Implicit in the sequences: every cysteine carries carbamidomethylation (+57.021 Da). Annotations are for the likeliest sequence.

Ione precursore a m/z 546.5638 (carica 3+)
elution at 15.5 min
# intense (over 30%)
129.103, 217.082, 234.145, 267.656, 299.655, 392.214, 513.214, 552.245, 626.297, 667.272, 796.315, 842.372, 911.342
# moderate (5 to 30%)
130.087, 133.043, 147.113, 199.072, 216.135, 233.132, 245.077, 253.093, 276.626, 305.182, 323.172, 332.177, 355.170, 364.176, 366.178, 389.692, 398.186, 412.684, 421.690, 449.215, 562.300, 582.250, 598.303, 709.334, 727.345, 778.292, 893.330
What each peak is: y1 (147.113), y2 (234.145), y3 (305.182), y4 (392.214), y5 (552.245), y5²⁺ (276.626), y6 (667.272), y7 (796.315), y8 (911.342), b3 (398.186), b4 (513.214), b5 (626.297), b6 (727.345), b6²⁺ (364.176), b7 (842.372), b7²⁺ (421.690), y1-H2O (129.103), y1-NH3 (130.087), y2-H2O (216.135), y8-H2O (893.330), b4-CH4SO (449.215), b5-CH4SO (562.300), b6-H2O (709.334), b6-H2O²⁺ (355.170), b7-H2O²⁺ (412.684), a2 (233.132), a5 (598.303), int(TD-H2O) (199.072), int(TD) (217.082), int(DE) (245.077), int(HD) (253.093), int(LHD) (366.178), immonium C(cam) (133.043)
Proposed peptides: {"M(ox)LHDITDEDCSASK": "99%"}
Molecular formula: C64H104N18O28S2
Monoisotopic mass: 1636.6709 Da
Bond coverage: 11 of 13
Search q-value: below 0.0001
From protein: Transcriptional regulator (GPY51_12370, A0A6L9JSX6)
Species: Photorhabdus laumondii
Residues whose order the peaks leave open: M1-H3

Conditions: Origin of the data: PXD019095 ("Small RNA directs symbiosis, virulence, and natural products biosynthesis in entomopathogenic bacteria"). Sample: Photorhabdus laumondii. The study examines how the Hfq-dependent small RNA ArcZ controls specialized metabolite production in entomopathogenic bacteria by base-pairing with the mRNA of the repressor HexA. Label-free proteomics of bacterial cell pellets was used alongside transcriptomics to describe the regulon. Digest: trypsin. Run on Q Exactive.